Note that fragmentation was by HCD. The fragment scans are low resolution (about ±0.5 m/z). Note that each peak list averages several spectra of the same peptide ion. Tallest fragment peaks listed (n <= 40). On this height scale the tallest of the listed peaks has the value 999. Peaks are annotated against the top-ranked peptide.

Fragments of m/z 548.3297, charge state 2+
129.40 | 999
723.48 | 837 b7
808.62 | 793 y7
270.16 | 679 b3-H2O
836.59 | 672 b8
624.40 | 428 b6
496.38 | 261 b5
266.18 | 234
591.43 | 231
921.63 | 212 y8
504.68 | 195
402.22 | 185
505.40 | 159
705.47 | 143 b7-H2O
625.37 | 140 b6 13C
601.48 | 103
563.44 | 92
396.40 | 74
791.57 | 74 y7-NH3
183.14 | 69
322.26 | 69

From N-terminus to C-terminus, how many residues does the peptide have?
Peptide length = 10 residues.

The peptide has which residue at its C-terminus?
Residue: lysine (K).

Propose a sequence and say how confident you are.
1. SSLAHQVLLK (confidence 99%)

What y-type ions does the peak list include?
y7 and y8.